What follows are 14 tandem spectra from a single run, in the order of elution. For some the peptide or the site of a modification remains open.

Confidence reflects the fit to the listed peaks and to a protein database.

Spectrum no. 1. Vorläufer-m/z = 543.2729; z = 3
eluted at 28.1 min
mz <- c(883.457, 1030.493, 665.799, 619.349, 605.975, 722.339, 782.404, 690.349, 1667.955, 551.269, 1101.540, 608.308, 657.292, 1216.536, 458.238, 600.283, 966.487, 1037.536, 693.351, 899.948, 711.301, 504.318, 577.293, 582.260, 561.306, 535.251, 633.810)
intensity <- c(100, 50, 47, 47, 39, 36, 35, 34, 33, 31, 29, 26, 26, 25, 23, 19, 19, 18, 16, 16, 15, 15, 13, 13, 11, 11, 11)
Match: LALNDAM(ox)TYDK(cam)ATK - 65%; alternatively LALNDAM(ox)TYDKATK(cam) - 5%; alternatively something unlisted - 30%
Assigned peaks, assuming the first:
m/z 504.318: y4
m/z 535.251: int(YDK(cam)A)
m/z 551.269: y9²⁺
m/z 619.349: y5
m/z 633.810: y11-CH4SO²⁺
m/z 657.292: y11-NH3²⁺
m/z 665.799: y11²⁺
m/z 690.349: y12-CH4SO²⁺
m/z 722.339: y12²⁺
m/z 782.404: y6
m/z 883.457: y7
m/z 1030.493: y8
m/z 1037.536: y9-CH4SO
m/z 1101.540: y9
m/z 1216.536: y10

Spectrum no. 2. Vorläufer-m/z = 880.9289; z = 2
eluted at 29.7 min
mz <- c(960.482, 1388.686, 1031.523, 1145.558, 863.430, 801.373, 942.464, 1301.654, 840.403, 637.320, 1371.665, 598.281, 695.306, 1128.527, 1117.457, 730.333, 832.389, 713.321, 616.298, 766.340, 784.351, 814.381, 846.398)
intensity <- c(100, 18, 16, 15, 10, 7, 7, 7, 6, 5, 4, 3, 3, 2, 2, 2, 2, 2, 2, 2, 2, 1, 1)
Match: ADSVSK(fo)NAPPEFQNTK - 40%; alternatively something unlisted - 60%
Assigned peaks:
m/z 598.281: b6-H2O
m/z 616.298: b6
m/z 713.321: b7-NH3
m/z 730.333: b7
m/z 784.351: b8-NH3
m/z 801.373: b8
m/z 846.398: y7-NH3
m/z 863.430: y7
m/z 942.464: y8-H2O
m/z 960.482: y8
m/z 1031.523: y9
m/z 1128.527: y10-NH3
m/z 1145.558: y10
m/z 1301.654: y11
m/z 1371.665: y12-NH3
m/z 1388.686: y12

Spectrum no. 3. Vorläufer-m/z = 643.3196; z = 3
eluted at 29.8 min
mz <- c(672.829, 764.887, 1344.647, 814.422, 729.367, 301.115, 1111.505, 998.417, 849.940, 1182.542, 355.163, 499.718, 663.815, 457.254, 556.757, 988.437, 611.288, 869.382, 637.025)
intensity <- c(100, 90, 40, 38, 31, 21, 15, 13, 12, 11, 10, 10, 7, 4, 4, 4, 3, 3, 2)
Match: DNAVALPAGGRGDEEELSK - 90%
Calculated mass: 1926.9283 Da
Assigned peaks:
m/z 301.115: b3
m/z 663.815: y13-H2O²⁺
m/z 672.829: y13²⁺
m/z 729.367: y14²⁺
m/z 764.887: y15²⁺
m/z 814.422: y16²⁺
m/z 849.940: y17²⁺
m/z 1344.647: y13

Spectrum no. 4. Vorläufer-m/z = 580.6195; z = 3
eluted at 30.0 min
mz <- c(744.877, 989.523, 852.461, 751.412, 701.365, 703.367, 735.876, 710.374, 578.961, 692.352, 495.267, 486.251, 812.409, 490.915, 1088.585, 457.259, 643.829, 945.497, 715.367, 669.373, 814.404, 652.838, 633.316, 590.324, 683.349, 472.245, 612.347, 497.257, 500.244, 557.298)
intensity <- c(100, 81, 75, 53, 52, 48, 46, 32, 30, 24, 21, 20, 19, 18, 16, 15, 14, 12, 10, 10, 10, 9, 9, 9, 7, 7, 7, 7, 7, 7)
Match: TM(ox)SPSEVHTYVNSLR via the M+3 peak - 99%
Calculated mass: 1735.8199 Da
Assigned peaks:
m/z 486.251: y8-H2O²⁺
m/z 495.267: y8²⁺
m/z 643.829: y11-H2O²⁺
m/z 652.838: y11²⁺
m/z 692.352: y12-H2O²⁺
m/z 701.365: y12²⁺
m/z 735.876: y13-H2O²⁺
m/z 744.877: y13²⁺
m/z 751.412: y6
m/z 852.461: y7
m/z 989.523: y8
m/z 1088.585: y9

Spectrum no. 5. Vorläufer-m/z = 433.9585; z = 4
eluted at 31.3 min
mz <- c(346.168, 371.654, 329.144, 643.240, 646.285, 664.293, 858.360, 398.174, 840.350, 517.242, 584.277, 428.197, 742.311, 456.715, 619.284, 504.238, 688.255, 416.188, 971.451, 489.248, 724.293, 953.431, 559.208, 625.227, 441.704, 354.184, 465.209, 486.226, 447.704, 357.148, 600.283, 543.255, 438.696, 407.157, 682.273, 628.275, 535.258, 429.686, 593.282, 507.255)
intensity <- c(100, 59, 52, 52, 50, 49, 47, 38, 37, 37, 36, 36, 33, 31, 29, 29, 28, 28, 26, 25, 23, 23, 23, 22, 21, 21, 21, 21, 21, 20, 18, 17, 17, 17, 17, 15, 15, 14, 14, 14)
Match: EKGGYEITIVDASNGR + an aluminium ion in place of three protons (+23.958 Da) (site open) - 40%; alternatively something unlisted - 60%
Assigned peaks:
m/z 354.184: b4-H2O
m/z 371.654: y7²⁺
m/z 407.157: int(GGYE)
m/z 416.188: y4-NH3
m/z 428.197: y8²⁺
m/z 507.255: a5
m/z 517.242: b5-H2O
m/z 535.258: b5
m/z 625.227: y6-H2O
m/z 643.240: y6
m/z 646.285: b6-H2O
m/z 664.293: b6
m/z 724.293: y7-H2O
m/z 742.311: y7

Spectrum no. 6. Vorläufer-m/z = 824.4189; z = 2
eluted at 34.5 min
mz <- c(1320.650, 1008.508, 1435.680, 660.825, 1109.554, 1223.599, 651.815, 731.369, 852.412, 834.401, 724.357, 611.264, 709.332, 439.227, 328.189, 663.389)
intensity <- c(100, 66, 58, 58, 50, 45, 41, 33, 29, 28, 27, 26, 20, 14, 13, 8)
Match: LVDPNTGVQLGDYEK - 99%
Calculated mass: 1646.8152 Da
Assigned peaks:
m/z 328.189: b3
m/z 439.227: y3
m/z 611.264: y5
m/z 660.825: y12²⁺
m/z 709.332: y13-H2O²⁺
m/z 724.357: y6
m/z 834.401: y7-H2O
m/z 852.412: y7
m/z 1008.508: y9
m/z 1109.554: y10
m/z 1223.599: y11
m/z 1320.650: y12
m/z 1435.680: y13

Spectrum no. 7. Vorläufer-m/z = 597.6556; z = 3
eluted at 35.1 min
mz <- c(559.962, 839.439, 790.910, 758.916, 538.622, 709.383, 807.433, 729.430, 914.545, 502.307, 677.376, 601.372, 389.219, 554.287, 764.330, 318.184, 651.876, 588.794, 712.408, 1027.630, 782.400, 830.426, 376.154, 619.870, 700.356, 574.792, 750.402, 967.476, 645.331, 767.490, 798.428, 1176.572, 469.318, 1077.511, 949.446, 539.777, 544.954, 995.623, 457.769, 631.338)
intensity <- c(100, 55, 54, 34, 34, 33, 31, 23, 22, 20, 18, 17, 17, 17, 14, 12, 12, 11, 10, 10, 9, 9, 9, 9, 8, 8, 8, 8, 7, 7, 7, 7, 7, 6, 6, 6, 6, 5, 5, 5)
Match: IPYDM(ox)QLK(cam)QVLANGK - 90%
Calculated mass: 1789.9397 Da | From protein: Cytochrome f (petA, P56771) | Protein's organism: Arabidopsis thaliana
Assigned peaks:
m/z 318.184: y3
m/z 376.154: int(PYD)
m/z 389.219: y4
m/z 457.769: y8²⁺
m/z 502.307: y5
m/z 559.962: y14³⁺
m/z 601.372: y6
m/z 619.870: y11-CH4SO²⁺
m/z 645.331: b10²⁺
m/z 651.876: y11²⁺
m/z 677.376: y12-CH4SO²⁺
m/z 709.383: y12²⁺
m/z 712.408: y7-NH3
m/z 729.430: y7
m/z 758.916: y13-CH4SO²⁺
m/z 764.330: b6
m/z 782.400: y13-NH3²⁺
m/z 790.910: y13²⁺
m/z 830.426: y14-H2O²⁺
m/z 839.439: y14²⁺
m/z 914.545: y8
m/z 1027.630: y9

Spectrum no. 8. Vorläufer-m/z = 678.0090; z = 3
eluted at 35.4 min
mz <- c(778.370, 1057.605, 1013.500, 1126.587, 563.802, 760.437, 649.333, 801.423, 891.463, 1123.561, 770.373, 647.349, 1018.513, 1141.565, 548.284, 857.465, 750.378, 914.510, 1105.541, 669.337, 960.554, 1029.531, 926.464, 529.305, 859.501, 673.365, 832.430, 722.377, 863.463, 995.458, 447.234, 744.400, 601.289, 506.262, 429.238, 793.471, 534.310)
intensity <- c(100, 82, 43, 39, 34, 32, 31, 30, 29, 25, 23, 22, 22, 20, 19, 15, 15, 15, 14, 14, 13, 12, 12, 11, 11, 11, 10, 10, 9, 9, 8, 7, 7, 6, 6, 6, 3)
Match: RLTYDEIQSK(fo)TYMEVK - 80%; alternatively RLTYDEIQS(fo)KTYMEVK - 5%
Assigned peaks, assuming the first:
m/z 506.262: y4
m/z 534.310: b4
m/z 649.333: b5
m/z 669.337: y5
m/z 750.378: a6
m/z 770.373: y6
m/z 778.370: b6
m/z 863.463: a7
m/z 891.463: b7
m/z 926.464: y7
m/z 1013.500: y8
m/z 1123.561: y9-H2O
m/z 1141.565: y9

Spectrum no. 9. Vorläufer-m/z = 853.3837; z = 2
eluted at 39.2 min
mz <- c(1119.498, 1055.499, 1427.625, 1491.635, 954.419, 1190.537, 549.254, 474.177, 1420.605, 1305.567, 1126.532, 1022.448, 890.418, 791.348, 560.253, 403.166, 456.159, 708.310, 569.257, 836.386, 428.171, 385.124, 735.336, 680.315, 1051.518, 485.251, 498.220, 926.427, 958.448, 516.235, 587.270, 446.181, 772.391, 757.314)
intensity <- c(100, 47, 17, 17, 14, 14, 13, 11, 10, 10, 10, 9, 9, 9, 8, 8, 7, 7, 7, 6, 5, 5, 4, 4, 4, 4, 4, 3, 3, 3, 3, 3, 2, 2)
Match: ITADDAPGETWHM(ox)VF - 80%; alternatively ITADDAPGETWH(ox)MVF - 20%
Assigned peaks, assuming the first:
m/z 485.251: y4-CH4SO
m/z 498.220: b5-H2O
m/z 516.235: b5
m/z 549.254: y4
m/z 560.253: y9²⁺
m/z 569.257: b6-H2O
m/z 587.270: b6
m/z 735.336: y5
m/z 836.386: y6
m/z 958.448: y8-CH4SO
m/z 1022.448: y8
m/z 1055.499: y9-CH4SO
m/z 1119.498: y9
m/z 1190.537: y10
m/z 1305.567: y11
m/z 1420.605: y12
m/z 1491.635: y13

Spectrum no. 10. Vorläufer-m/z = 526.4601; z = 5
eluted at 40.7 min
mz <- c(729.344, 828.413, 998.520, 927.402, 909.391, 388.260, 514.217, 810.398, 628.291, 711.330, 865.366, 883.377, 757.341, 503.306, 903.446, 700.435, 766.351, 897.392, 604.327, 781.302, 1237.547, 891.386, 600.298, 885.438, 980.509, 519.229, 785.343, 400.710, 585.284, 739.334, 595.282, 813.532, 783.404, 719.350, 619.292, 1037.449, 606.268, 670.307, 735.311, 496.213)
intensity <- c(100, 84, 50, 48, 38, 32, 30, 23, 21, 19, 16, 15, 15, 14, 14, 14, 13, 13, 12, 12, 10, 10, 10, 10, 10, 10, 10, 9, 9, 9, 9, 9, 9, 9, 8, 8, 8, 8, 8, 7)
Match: no confident match

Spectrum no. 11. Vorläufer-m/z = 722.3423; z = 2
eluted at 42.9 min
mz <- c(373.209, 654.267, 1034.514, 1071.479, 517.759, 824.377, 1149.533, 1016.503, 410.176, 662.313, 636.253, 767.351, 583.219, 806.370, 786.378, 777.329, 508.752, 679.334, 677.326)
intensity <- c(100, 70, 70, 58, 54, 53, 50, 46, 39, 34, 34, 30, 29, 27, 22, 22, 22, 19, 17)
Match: FFDPLGLAADPEK, carrying an aluminium ion in place of three protons (+23.958 Da) at an undetermined site - 90%
Assigned peaks:
m/z 373.209: y3
m/z 410.176: b3
m/z 508.752: y10-H2O²⁺
m/z 517.759: y10²⁺
m/z 583.219: y5
m/z 636.253: y6-H2O
m/z 654.267: y6
m/z 677.326: b6
m/z 767.351: y7
m/z 806.370: y8-H2O
m/z 824.377: y8
m/z 1016.503: y10-H2O
m/z 1034.514: y10
m/z 1071.479: b10
m/z 1149.533: y11

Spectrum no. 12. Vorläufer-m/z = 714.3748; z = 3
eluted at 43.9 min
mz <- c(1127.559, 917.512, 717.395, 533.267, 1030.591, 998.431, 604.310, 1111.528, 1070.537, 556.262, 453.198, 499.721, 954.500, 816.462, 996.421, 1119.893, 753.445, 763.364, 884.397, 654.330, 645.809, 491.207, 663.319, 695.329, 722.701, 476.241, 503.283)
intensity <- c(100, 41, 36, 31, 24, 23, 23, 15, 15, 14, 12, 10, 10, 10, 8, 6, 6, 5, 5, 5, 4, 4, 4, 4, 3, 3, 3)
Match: H(ox)LSDPFGNNLLTVIAGTAER - 20%; alternatively HLSDP(ox)FGNNLLTVIAGTAER - 15%; alternatively something unlisted - 65%
Assigned peaks, assuming the first:
m/z 476.241: y4
m/z 491.207: b9-NH3²⁺
m/z 499.721: b9²⁺
m/z 533.267: y5
m/z 556.262: b10²⁺
m/z 604.310: y6
m/z 654.330: b12-H2O²⁺
m/z 663.319: b12²⁺
m/z 717.395: y7
m/z 816.462: y8
m/z 884.397: b8
m/z 917.512: y9
m/z 998.431: b9
m/z 1030.591: y10
m/z 1111.528: b10

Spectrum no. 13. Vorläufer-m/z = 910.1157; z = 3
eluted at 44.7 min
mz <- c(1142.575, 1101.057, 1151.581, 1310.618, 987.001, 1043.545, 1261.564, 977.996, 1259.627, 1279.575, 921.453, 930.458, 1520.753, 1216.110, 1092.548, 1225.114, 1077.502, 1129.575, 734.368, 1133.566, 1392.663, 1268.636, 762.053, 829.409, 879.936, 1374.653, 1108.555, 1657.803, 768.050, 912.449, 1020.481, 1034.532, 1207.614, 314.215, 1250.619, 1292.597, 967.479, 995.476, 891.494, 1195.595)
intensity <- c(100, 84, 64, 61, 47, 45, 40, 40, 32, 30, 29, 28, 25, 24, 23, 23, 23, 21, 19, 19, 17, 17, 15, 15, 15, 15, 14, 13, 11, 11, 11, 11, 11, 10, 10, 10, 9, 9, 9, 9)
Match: GPLNNW(kyn)ATHLSDPLHTTIIDTFSSS - 75%; alternatively something unlisted - 25%
Assigned peaks:
m/z 829.409: b15²⁺
m/z 879.936: b16²⁺
m/z 921.453: b17-H2O²⁺
m/z 930.458: b17²⁺
m/z 967.479: a9
m/z 977.996: b18-H2O²⁺
m/z 987.001: b18²⁺
m/z 995.476: b9
m/z 1034.532: b19-H2O²⁺
m/z 1043.545: b19²⁺
m/z 1092.548: b20-NH3²⁺
m/z 1101.057: b20²⁺
m/z 1108.555: b10
m/z 1142.575: b21-H2O²⁺
m/z 1151.581: b21²⁺
m/z 1195.595: b11
m/z 1216.110: b22-H2O²⁺
m/z 1225.114: b22²⁺
m/z 1259.627: b23-H2O²⁺
m/z 1268.636: b23²⁺
m/z 1292.597: b12-H2O
m/z 1310.618: b12
m/z 1520.753: b14
m/z 1657.803: b15

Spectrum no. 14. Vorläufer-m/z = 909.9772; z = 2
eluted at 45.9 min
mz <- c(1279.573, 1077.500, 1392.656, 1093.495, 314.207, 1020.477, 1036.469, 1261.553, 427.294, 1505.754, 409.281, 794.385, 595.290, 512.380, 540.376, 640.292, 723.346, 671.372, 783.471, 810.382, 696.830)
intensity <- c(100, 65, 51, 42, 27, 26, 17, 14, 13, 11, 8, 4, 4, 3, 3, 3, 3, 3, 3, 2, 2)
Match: IISIIEEFGYDKPPTP - 60%; alternatively something unlisted - 40%
Assigned peaks:
m/z 314.207: b3
m/z 409.281: b4-H2O
m/z 427.294: b4
m/z 512.380: a5
m/z 540.376: b5
m/z 640.292: y11²⁺
m/z 696.830: y12²⁺
m/z 1261.553: y11-H2O
m/z 1279.573: y11
m/z 1392.656: y12
m/z 1505.754: y13

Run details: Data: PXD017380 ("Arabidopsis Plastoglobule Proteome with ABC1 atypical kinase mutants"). The sample was prepared from Arabidopsis thaliana. Sample conditions: strain: Col-0; time: 2.5 weeks growth; medium: soil, 16 hour photoperiod. Proteins were cut into peptides with trypsin. Tandem mass spectra were obtained on Q Exactive.